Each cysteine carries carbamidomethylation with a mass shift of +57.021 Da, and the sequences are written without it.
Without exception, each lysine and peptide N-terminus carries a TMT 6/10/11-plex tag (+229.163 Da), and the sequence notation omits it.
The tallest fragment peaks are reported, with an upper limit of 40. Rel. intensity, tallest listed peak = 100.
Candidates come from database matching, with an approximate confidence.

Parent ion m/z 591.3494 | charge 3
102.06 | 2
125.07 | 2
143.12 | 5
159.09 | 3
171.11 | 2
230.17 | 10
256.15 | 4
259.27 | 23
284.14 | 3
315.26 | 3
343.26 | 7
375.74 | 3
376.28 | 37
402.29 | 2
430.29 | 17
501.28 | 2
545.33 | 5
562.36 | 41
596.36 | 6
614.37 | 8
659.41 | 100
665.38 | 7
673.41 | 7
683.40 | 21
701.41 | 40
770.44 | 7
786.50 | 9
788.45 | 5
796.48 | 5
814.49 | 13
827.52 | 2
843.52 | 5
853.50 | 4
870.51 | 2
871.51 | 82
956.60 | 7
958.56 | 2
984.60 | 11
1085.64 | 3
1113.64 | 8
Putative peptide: LSPSSLGLEPWK
Probability correct: 0.99
Error: -1.2 ppm | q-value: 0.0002 | Order not fixed by the main ion series: P3-S4
Fragment matches:
ion	m/z
y1	376.28
y2	562.36
y3	659.41
y4	788.45
y6	958.56
b1	343.26
b2	430.29
b4	614.37
b5	701.41
b6	814.49
b7	871.51
b8	984.60
b9	1113.64
y2-NH3	545.33
y4-H2O	770.44
b4-H2O	596.36
b5-H2O	683.40
b6-H2O	796.48
b7-H2O	853.50
a1	315.26
a2	402.29
a5	673.41
a6	786.50
a7	843.52
a8	956.60
a9	1085.64
internal-LG-CO	143.12
internal-LG	171.11
internal-PW-CO	256.15
internal-PW	284.14
Imm-E	102.06
Imm-W	159.09
intact tag	230.17

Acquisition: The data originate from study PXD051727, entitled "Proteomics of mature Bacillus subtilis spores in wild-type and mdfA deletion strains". Source organism: Bacillus subtilis PY79. Experimental condition: strain: PY79; material: mature spores; extract: high pH reversed-phase peptide fraction; fraction: 7. Protease: trypsin. Run on Orbitrap Fusion.